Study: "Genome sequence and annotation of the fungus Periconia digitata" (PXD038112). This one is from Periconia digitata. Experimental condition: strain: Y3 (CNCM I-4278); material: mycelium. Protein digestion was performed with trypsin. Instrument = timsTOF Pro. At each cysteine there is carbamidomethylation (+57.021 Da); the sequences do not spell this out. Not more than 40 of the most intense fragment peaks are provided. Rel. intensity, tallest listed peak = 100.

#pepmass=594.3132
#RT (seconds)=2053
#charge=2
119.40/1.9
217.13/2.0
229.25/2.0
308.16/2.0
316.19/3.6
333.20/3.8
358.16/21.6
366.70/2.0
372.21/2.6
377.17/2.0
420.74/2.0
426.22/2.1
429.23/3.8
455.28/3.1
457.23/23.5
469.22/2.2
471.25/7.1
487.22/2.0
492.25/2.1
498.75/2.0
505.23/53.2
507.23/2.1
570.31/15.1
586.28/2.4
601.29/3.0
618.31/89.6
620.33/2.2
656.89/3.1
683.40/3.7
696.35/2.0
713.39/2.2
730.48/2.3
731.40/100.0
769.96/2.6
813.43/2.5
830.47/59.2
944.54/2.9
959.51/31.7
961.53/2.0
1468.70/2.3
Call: DLEVLLGDASR
Chance of being right: 99%
Mods: none
Bonds covered: 5 of 10
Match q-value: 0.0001
Protein's organism: Periconia digitata
Precursor neutral mass: 1186.612 Da
Stretches of unproven order: D1-L2, G7-R11
Matched peaks: 505.23 -> y5 | 618.31 -> y6 | 731.40 -> y7 | 830.47 -> y8 | 959.51 -> y9 | 358.16 -> b3 | 457.23 -> b4 | 570.31 -> b5 | 683.40 -> b6 | 487.22 -> y5-H2O | 601.29 -> y6-NH3 | 713.39 -> y7-H2O | 471.25 -> y9-H2O 2+ | 455.28 -> int(LEVL)